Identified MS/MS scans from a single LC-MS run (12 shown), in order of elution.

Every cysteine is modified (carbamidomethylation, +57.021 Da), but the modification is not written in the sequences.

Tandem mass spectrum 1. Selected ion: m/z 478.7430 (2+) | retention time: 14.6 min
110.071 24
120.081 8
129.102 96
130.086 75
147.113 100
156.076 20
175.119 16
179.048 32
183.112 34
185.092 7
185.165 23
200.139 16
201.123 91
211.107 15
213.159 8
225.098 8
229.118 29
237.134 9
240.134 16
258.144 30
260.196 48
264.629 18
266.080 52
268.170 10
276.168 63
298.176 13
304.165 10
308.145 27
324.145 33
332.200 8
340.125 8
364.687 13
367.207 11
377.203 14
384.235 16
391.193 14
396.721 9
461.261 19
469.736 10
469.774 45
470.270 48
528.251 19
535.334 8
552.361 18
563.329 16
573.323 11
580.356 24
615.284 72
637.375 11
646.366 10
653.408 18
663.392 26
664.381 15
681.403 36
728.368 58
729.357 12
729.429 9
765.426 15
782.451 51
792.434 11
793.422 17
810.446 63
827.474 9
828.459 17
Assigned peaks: y1 (175.119), y2 (276.168), y3 (391.193), y4 (528.251), y4^2 (264.629), y5 (615.284), y5^2 (308.145), y6 (728.368), y6^2 (364.687), b2 (229.118), b2-18 (211.107), a2 (201.123), p-18^2 (469.736), int(SHD) (340.125), H immonium (110.071)
Leading candidate: EVISHDTR (confident)
Explained intensity: 28%
Residues the ladder does not order: E1-V2

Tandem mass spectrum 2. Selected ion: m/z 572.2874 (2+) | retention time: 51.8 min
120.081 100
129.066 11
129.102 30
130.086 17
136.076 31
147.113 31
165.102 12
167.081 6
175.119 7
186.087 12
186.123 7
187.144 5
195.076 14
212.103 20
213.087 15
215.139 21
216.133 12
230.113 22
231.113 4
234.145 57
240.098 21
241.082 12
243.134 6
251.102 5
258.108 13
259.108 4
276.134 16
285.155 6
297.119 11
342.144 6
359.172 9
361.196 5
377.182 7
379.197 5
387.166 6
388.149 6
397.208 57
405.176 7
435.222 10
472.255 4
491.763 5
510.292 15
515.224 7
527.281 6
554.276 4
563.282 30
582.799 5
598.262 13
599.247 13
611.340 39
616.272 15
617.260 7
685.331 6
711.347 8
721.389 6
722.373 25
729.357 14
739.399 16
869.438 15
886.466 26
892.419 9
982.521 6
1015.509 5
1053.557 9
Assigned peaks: y1 (147.113), y2 (234.145), y3 (397.208), y4 (510.292), y5 (611.340), y6 (739.399), y7 (886.466), y8 (1015.509), b2 (258.108), b3 (405.176), y1-18 (129.102), y1-17 (130.086), y2-18 (216.133), y3-18 (379.197), y6-18 (721.389), y6-17 (722.373), y6-18^2 (361.196), y7-17 (869.438), y7-17^2 (435.222), b2-18 (240.098), b2-17 (241.082), b3-18 (387.166), b3-17 (388.149), b4-18 (515.224), b5-18 (616.272), b5-17 (617.260), b6-18 (729.357), b7-18 (892.419), a2 (230.113), a3 (377.182), p-18^2 (563.282), int(TI-28) (187.144), int(TI) (215.139), int(YS) (251.102), int(FQ) (276.134), F immonium (120.081), Y immonium (136.076)
Leading candidate: QEFQTIYSK (confident)
Explained intensity: 76%
Residues the ladder does not order: none

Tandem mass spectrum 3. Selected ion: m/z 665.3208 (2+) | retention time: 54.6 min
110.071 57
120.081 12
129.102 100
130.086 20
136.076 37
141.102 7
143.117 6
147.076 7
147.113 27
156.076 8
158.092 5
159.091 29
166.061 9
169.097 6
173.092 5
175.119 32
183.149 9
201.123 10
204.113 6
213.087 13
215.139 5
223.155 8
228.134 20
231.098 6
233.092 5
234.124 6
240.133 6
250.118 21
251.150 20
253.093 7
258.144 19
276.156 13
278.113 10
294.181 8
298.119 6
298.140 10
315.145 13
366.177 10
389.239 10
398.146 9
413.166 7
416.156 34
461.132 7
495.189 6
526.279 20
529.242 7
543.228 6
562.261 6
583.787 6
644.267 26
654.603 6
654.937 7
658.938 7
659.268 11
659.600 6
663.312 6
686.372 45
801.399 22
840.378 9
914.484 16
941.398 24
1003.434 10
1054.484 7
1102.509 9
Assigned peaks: y1 (147.113), y2 (276.156), y3 (389.239), y6 (686.372), y7 (801.399), y8 (914.484), y9^2 (526.279), y10^2 (583.787), b3 (416.156), b4 (529.242), b5 (644.267), b8 (941.398), b9 (1054.484), y1-18 (129.102), y1-17 (130.086), y2-18 (258.144), b3-18 (398.146), int(PA-28) (141.102), int(PA) (169.097), int(DP) (213.087), int(HL-28) (223.155), int(HL) (251.150), int(DH) (253.093), int(PAE) (298.140), int(DHL) (366.177), int(DPAE) (413.166), H immonium (110.071), Y immonium (136.076)
Leading candidate: YDHLDPAEIEK (confident)
Explained intensity: 63%
Residues the ladder does not order: P6-E8

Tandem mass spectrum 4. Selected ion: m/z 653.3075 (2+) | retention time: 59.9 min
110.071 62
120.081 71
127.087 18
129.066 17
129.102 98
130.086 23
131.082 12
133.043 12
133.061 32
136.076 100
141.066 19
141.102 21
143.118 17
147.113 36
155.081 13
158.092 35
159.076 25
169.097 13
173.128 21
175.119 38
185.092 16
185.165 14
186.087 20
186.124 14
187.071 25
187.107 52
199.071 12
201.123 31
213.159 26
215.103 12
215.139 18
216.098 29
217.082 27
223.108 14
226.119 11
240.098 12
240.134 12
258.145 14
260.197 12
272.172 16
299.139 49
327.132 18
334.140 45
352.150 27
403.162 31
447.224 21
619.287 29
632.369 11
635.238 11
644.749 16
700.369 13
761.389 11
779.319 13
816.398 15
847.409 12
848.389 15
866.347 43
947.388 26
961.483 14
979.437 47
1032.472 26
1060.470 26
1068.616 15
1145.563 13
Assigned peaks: y1 (175.119), y2 (272.172), y7 (848.389), y8 (961.483), b2 (159.076), y1-17 (158.092), b2-18 (141.066), b4-18 (327.132), a2 (131.082), F immonium (120.081)
Leading candidate: SAEGLDFEANPR (probable)
Explained intensity: 16%
Residues the ladder does not order: S1-A2, E3-G4, D6-N10

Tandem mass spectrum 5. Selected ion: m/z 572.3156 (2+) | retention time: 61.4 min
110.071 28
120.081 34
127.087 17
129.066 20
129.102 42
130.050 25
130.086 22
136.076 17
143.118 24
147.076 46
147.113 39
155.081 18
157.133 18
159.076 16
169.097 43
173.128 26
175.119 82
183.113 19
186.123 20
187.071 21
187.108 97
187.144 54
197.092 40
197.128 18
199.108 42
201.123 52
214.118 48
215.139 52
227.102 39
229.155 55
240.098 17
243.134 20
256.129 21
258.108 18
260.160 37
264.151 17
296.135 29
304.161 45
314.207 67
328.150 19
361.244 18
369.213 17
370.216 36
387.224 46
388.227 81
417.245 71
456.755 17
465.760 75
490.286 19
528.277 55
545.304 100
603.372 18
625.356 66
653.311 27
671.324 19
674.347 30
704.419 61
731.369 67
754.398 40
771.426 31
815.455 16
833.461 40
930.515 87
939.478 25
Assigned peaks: y1 (147.113), y3 (361.244), y4 (490.286), y5 (603.372), y6 (704.419), y7 (833.461), y8 (930.515), y8^2 (465.760), b2 (214.118), y1-18 (129.102), y1-17 (130.086), y7-18 (815.455), y8-18^2 (456.755), b2-17 (197.092), a2 (186.123), int(PET) (328.150), int(PETLET) (671.324)
Leading candidate: VNPETLETIK (confident)
Explained intensity: 25%
Residues the ladder does not order: V1-N2, T8-I9

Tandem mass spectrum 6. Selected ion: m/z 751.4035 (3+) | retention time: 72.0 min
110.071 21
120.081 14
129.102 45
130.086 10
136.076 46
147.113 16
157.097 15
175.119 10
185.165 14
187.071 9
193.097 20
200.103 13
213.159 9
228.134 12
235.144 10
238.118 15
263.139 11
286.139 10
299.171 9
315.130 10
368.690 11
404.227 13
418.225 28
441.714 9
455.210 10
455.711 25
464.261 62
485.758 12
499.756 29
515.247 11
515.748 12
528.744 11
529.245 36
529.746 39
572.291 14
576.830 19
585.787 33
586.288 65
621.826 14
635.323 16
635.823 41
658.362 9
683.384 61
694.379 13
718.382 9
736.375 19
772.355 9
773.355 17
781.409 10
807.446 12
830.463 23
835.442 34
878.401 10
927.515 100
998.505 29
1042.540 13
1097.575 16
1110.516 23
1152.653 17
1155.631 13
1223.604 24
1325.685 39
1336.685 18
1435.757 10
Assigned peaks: y1 (147.113), y7 (830.463), y8 (927.515), y8^2 (464.261), y9 (1042.540), y10 (1155.631), b7 (736.375), b7^2 (368.690), b8 (835.442), b8^2 (418.225), b9 (998.505), b9^2 (499.756), b10 (1097.575), b12 (1325.685), y1-18 (129.102), y1-17 (130.086), a8 (807.446), int(PPKEEL) (694.379), Y immonium (136.076)
Leading candidate: GPAREPQVYVLDPPKEELSK (probable)
Explained intensity: 41%
Residues the ladder does not order: G1-Q7, P14-S19

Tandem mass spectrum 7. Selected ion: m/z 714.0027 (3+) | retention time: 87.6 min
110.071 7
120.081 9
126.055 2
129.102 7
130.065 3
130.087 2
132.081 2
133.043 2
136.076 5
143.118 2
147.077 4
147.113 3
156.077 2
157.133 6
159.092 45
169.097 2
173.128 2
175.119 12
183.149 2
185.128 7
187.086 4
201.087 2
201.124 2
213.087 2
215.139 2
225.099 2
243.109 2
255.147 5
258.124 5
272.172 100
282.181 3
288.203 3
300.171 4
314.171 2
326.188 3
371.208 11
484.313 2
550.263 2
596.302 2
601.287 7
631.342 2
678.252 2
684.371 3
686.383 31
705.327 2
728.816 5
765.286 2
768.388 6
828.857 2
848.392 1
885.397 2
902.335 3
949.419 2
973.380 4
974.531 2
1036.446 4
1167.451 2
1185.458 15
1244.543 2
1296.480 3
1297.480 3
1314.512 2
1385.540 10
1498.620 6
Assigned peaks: y1 (175.119), y2 (272.172), y4 (550.263), y7 (949.419), y8 (1036.446), y10 (1244.543), y12^2 (728.816), y14^2 (828.857), y15^2 (885.397), b2 (185.128), b3 (371.208), b6 (684.371), y2-17 (255.147), a2 (157.133), int(AE) (201.087), int(PD) (213.087), int(HS) (225.099), int(AW) (258.124), int(WL) (300.171), int(LAE) (314.171), H immonium (110.071), F immonium (120.081), Y immonium (136.076), W immonium (159.092)
Leading candidate: LAWLAEPDAHSHFDYDPR (confident)
Explained intensity: 61%
Residues the ladder does not order: L1-A2, A5-E6, P7-D8, A9-H10, H12-D14, Y15-D16

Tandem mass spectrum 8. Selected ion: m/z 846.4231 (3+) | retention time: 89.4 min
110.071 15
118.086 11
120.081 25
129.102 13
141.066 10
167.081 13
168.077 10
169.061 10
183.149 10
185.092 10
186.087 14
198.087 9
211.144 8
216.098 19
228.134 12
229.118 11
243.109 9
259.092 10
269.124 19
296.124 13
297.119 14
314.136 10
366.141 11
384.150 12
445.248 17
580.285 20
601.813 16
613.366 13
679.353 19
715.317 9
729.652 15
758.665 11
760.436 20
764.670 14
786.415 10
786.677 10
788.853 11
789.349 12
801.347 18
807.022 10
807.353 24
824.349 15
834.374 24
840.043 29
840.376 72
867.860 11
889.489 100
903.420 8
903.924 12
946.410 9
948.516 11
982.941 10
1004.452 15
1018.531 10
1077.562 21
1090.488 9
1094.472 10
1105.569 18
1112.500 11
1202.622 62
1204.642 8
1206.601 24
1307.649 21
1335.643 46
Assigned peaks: y4 (580.285), y5 (679.353), y7 (889.489), y7^2 (445.248), y8 (1018.531), y9 (1105.569), y10 (1202.622), y10^2 (601.813), b5 (613.366), b6 (760.436), b8 (948.516), b9 (1077.562), b10 (1206.601), b11 (1335.643), a11 (1307.649), int(EPS-18) (296.124), int(EPS) (314.136), F immonium (120.081)
Leading candidate: LRETLFSTEEEPSEPLVQNYR (confident)
Explained intensity: 42%
Residues the ladder does not order: L1-L5, S7-T8, P15-L16, Q18-R21

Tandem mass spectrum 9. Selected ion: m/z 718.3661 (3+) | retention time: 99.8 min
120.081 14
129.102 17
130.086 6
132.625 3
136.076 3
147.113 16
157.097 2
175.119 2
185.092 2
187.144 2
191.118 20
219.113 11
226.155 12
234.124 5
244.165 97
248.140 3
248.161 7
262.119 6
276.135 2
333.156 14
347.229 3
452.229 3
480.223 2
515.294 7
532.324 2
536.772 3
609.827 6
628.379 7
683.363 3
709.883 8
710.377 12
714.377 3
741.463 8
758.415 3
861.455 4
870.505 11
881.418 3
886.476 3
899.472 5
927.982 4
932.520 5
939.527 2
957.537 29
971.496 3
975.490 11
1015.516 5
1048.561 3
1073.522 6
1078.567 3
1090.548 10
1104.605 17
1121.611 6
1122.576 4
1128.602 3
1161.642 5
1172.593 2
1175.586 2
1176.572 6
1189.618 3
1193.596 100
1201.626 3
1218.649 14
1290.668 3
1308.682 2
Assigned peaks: y1 (175.119), y6 (758.415), y7 (886.476), y8 (1015.516), y9 (1128.602), y15^2 (899.472), y16^2 (927.982), y17^2 (971.496)
Leading candidate: GGPSGPSVEEKLEQLENQVR (probable)
Explained intensity: 5%
Residues the ladder does not order: G1-P3, P6-K11, L15-V19

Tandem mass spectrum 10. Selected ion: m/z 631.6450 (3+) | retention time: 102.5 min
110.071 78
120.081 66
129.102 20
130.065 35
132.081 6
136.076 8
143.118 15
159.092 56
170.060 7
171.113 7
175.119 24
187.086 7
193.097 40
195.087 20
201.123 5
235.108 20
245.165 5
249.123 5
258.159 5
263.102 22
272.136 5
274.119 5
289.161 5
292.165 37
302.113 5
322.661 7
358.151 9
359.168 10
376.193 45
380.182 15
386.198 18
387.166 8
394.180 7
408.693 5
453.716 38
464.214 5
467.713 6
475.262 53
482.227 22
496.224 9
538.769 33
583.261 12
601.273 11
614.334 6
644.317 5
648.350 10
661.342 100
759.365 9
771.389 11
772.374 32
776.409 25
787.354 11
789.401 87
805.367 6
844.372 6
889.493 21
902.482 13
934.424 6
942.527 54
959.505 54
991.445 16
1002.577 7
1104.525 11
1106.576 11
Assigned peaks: y1 (175.119), y2 (289.161), y3 (376.193), y4 (475.262), y5 (661.342), y6 (789.401), y7 (902.482), y8 (959.505), y9 (1106.576), b2 (195.087), b3 (358.151), b5 (601.273), b6 (787.354), b6^2 (394.180), b7 (934.424), b7^2 (467.713), b8 (991.445), b8^2 (496.224), b9 (1104.525), b12^2 (759.365), y2-17 (272.136), y3-17 (359.168), y5-17 (644.317), y5-17^2 (322.661), y6-18 (771.389), y6-17 (772.374), y6-18^2 (386.198), b5-18 (583.261), int(GI-28) (143.118), int(GI) (171.113), int(DW-28) (274.119), int(YK) (292.165), int(DW) (302.113), int(GYKD) (464.214), H immonium (110.071), F immonium (120.081), Y immonium (136.076), W immonium (159.092)
Leading candidate: HGYKDWFGIQWVSNR (confident)
Explained intensity: 67%
Residues the ladder does not order: H1-G2, K4-D5

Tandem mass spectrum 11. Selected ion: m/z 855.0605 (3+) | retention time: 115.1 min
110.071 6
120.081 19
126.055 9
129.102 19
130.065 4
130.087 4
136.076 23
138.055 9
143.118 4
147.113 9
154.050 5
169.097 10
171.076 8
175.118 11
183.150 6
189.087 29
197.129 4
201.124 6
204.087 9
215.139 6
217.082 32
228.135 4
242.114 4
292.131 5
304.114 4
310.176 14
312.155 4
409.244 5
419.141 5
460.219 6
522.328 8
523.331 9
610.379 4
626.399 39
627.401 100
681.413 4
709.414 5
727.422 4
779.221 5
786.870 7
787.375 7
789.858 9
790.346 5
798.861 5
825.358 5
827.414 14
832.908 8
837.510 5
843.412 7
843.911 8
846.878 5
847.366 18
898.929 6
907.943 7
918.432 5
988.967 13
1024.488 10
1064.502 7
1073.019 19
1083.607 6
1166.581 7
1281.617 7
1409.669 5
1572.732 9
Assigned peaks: y1 (147.113), y2 (310.176), y10 (1166.581), y11 (1281.617), y12 (1409.669), y13 (1572.732), y13^2 (786.870), y14^2 (843.412), y16^2 (988.967), y18^2 (1073.019), b2 (217.082), b3 (304.114), b4 (419.141), y1-18 (129.102), y1-17 (130.087), y15-17^2 (898.929), y18-17^2 (1064.502), a2 (189.087), int(PAYQ) (460.219), Y immonium (136.076), y13^2 M+1 (787.375), y14^2 M+1 (843.911)
Leading candidate: SESDPAYQLYQDAANSLREDYK (confident)
Explained intensity: 37%
Residues the ladder does not order: S1-E2, P5-A6, Y7-Q8, A13-D20

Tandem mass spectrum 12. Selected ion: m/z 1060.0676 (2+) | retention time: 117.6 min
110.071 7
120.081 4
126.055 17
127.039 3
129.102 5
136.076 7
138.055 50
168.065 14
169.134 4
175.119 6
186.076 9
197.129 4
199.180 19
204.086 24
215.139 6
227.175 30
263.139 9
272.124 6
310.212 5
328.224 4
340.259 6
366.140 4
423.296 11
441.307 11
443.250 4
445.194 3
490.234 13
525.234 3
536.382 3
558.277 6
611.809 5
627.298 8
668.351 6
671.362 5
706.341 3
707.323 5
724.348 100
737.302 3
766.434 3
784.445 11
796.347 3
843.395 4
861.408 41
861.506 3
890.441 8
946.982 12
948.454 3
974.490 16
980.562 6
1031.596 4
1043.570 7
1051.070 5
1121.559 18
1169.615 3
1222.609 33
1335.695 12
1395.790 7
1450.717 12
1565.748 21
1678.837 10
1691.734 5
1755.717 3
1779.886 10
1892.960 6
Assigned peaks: y1 (175.119), y5 (490.234), y6 (627.298), y7 (724.348), y8 (861.408), y9 (974.490), y10 (1121.559), y11 (1222.609), y11^2 (611.809), y12 (1335.695), y12^2 (668.351), y13 (1450.717), y14 (1565.748), y15 (1678.837), y16 (1779.886), y16^2 (890.441), y17 (1892.960), y17^2 (946.982), b2 (227.175), b3 (340.259), b4 (441.307), b7 (784.445), b12 (1395.790), y7-18 (706.341), y7-17 (707.323), y8-18 (843.395), b4-18 (423.296), b5-18 (536.382), b7-18 (766.434), b9-18 (980.562), a2 (199.180), p-18^2 (1051.070), int(LT-18) (197.129), int(LT) (215.139), int(ILT-18) (310.212), int(ILT) (328.224), int(LTLD) (443.250), int(TLDD) (445.194), H immonium (110.071), F immonium (120.081)
Leading candidate: IILTLDDITFLHPHGGNSR (confident)
Explained intensity: 71%
Residues the ladder does not order: G15-S18

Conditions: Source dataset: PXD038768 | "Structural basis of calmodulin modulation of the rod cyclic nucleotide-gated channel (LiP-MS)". The analysed material came from Bos taurus. Limited proteolysis coupled to mass spectrometry (LiP-MS) was used to map structural changes in the rod cyclic nucleotide-gated channel when it binds calmodulin, directly in native bovine rod outer segment membranes. Membrane suspensions were incubated with increasing amounts of calmodulin (0-3 ug) and briefly digested with proteinase K (LiP), or mock-treated with water as trypsin-only controls, in quadruplicates. The sample: material: rod outer segment membranes. Proteolysis was carried out with trypsin. Instrument: Orbitrap Exploris 480 (fragmentation by HCD).